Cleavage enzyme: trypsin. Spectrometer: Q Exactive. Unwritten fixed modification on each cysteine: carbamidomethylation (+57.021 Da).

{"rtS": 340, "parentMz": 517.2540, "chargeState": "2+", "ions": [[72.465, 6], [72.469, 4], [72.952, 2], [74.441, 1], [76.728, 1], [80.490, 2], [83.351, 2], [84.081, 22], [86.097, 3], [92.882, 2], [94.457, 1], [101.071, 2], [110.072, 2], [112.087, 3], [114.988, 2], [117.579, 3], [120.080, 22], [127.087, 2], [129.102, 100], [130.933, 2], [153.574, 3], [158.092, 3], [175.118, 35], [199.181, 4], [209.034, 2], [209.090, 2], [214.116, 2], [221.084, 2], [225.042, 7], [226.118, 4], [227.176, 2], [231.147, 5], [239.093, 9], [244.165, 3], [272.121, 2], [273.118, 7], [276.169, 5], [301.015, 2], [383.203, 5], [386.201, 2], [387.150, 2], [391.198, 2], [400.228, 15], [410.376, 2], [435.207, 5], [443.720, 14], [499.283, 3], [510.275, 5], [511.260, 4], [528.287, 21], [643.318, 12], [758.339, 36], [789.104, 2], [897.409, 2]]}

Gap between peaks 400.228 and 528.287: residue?
The difference is 128.059, which corresponds to glutamine (Q), residue mass 128.059.

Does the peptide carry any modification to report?
No, none to report.

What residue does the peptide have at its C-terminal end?
The residue is arginine (R).

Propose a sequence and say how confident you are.
FKDDQPQR (almost certain, 99%)

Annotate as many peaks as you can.
84.081 = immonium K-NH3; 101.071 = immonium Q; 112.087 = immonium R-NH3; 120.080 = immonium F; 158.092 = y1-NH3; 175.118 = y1; 226.118 = int QP; 276.169 = b2; 383.203 = y3-NH3; 391.198 = b3; 400.228 = y3; 435.207 = y7-NH3^2+; 443.720 = y7^2+; 510.275 = y4-H2O; 511.260 = y4-NH3; 528.287 = y4; 643.318 = y5; 758.339 = y6

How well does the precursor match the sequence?
The error is -5.2 ppm, given a calculated m/z of 517.2567.

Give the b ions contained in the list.
b2 and b3.